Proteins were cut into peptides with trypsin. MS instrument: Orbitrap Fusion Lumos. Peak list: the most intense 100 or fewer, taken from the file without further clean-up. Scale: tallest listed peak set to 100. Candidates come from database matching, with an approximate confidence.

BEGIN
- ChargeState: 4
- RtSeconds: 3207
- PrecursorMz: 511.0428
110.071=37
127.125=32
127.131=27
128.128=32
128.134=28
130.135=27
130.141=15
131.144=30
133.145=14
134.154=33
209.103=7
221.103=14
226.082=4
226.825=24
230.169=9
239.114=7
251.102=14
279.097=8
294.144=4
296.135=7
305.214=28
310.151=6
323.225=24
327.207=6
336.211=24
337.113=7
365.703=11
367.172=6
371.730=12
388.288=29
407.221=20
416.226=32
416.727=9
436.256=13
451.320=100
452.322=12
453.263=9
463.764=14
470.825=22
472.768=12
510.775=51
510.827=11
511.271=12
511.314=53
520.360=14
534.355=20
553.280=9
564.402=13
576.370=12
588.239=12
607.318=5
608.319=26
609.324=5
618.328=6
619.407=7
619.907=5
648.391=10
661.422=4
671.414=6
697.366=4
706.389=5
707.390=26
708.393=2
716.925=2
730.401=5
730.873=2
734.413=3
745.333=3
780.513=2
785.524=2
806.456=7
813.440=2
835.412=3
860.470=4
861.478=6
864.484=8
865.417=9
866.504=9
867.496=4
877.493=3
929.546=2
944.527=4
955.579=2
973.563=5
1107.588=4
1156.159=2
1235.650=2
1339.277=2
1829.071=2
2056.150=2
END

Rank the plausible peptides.
TGHALLHTLYQQNLK(+304.21)
Assignment confidence: 98%

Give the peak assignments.
y1 451.32, y2 564.40, b3 296.14, b4 367.17, b7 730.40, b7(2+) 365.70, b8(2+) 416.23, b9 944.53, b9(2+) 472.77, b10 1107.59, b11 1235.65, b11(2+) 618.33, y3-NH3 661.42, b8-H2O 813.44, b8-H2O(2+) 407.22, b9-H2O(2+) 463.76, b13-NH3(2+) 730.87, imm H 110.07, whole tag 305.21, tag reporter 127.13, tag reporter 127.13, tag reporter 128.13, tag reporter 128.13, tag reporter 130.14, tag reporter 130.14, tag reporter 131.14, tag reporter 133.15, tag reporter 134.15, b8(2+)+i 416.73, y1+i 452.32

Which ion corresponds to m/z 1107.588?
The peak at m/z 1107.588 comes from b10, that is, the first 10 residues (TGHALLHTLY), charge 1+.

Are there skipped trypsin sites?
None present.

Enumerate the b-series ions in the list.
b3, b4, b7, b8, b9, b10 and b11.

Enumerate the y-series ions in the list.
y1 and y2.